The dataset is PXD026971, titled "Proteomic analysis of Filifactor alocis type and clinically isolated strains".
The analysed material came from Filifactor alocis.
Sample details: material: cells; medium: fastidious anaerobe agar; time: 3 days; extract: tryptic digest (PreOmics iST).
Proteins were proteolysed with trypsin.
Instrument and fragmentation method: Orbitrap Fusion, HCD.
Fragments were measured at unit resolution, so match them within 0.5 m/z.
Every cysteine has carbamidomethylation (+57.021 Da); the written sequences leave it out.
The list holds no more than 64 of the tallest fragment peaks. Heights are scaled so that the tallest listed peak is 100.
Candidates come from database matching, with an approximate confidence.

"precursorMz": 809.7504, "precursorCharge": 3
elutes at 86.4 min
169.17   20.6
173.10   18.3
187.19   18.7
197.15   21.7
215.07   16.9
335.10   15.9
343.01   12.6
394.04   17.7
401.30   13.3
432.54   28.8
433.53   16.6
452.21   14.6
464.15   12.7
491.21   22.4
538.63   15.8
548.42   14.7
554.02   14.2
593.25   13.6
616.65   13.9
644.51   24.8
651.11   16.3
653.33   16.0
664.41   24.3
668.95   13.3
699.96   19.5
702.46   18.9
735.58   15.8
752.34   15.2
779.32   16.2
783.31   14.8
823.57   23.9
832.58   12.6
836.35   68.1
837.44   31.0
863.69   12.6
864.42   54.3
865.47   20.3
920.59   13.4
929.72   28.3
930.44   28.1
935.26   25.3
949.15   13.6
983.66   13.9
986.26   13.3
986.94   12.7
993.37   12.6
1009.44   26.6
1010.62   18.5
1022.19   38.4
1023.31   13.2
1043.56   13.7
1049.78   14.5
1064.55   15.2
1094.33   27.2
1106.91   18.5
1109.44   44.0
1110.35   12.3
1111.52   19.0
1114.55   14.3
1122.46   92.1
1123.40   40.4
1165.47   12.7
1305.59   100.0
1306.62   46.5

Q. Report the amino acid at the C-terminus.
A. Arginine, R.

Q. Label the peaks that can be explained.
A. 593.25: y5+; 664.41: y6+; 779.32: y7+; 836.35: y8+; 1109.44: y11+; 1305.59: y13+; 653.33: y13++; 783.31: y15++; 173.10: b2+; 1009.44: b9+; 1122.46: b10+; 935.26: y9+ or y17++; 837.44: y8+ isotope; 1010.62: b9+ isotope; 1110.35: y11+ isotope; 1123.40: b10+ isotope; 1306.62: y13+ isotope

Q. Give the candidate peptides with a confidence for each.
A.
1. ATVTADRM[Oxidation]FIPVSSVGDAFGLTR | very high, 99%

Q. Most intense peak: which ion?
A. m/z 1305.59, ion y13+, the last 13 residues (PVSSVGDAFGLTR), charge 1+.